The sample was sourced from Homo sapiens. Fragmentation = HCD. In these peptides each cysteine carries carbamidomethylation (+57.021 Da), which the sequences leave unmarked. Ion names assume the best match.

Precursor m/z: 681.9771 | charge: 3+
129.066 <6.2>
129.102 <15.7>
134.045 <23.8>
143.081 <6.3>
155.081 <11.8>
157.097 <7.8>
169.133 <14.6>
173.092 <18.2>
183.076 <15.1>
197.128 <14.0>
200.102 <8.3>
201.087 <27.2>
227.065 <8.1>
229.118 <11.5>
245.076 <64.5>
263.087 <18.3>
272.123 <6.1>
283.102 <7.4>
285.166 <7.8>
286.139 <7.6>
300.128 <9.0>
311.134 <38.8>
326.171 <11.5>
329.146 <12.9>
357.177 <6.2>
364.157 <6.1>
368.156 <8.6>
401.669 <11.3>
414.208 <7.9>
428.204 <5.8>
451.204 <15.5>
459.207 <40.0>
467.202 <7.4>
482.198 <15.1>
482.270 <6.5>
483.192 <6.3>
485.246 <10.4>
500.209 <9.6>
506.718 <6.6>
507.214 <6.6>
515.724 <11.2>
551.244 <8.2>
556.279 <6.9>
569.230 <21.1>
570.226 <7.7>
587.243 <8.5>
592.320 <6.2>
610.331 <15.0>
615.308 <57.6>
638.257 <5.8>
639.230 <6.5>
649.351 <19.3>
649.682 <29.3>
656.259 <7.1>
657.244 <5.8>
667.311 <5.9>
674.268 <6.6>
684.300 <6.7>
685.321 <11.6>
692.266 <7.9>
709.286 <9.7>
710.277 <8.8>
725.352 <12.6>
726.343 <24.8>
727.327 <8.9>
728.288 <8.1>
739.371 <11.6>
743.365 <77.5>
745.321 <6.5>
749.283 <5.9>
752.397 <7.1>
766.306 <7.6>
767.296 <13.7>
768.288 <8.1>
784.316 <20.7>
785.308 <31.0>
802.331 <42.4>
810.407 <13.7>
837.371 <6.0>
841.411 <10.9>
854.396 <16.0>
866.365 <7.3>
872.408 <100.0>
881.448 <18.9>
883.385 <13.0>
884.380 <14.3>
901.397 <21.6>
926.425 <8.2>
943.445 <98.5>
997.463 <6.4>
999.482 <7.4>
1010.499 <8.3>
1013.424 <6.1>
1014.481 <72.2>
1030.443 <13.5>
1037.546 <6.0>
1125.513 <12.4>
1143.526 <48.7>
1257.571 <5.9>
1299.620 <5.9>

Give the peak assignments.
{"872.408": "y7", "943.445": "y8", "743.365": "y6", "1014.481": "y9", "245.076": "y2-H2O", "615.308": "y5", "1143.526": "y10", "802.331": "b9", "459.207": "y4", "311.134": "b3-H2O", "785.308": "b9-NH3", "201.087": "b2", "726.343": "y6-NH3", "134.045": "y1", "901.397": "b10", "569.230": "b6-H2O", "784.316": "b9-H2O", "263.087": "y2", "173.092": "a2", "854.396": "y7-H2O", "129.102": "internal-GV-CO", "183.076": "b2-H2O", "482.198": "b5-H2O", "169.133": "internal-PV-CO", "884.380": "b10-NH3", "197.128": "internal-PV", "1030.443": "b11", "883.385": "b10-H2O", "329.146": "b3", "725.352": "y6-H2O", "1125.513": "y10-H2O", "326.171": "internal-PVE", "229.118": "internal-VE", "485.246": "internal-AEQR", "500.209": "b5", "300.128": "internal-QGN", "368.156": "b4-H2O", "587.243": "b6", "200.102": "internal-AQ", "926.425": "y8-NH3", "728.288": "b8-NH3", "414.208": "internal-EQR", "157.097": "internal-GV", "285.166": "internal-QR", "286.139": "internal-GVE", "656.259": "b7-H2O", "674.268": "b7", "482.270": "internal-RPVE", "997.463": "y9-NH3", "143.081": "internal-AA", "129.066": "internal-AG", "357.177": "internal-AGVE", "1013.424": "b11-NH3", "272.123": "internal-EAA", "1299.620": "y12", "657.244": "b7-NH3"}

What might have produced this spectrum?
1. EAQGNSSAGVEAAEQRPVED [99%]

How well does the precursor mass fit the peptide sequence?
Calculated m/z: 681.9786; error: -2.3 ppm.

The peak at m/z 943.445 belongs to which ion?
At m/z 943.445: y8, corresponding to the last 8 residues (AEQRPVED), charge 1+.

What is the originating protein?
Phostensin (PPP1R18, Q6NYC8), residues 302 to 321.

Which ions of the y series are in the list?
y1, y2, y4, y5, y6, y7, y8, y9, y10 and y12.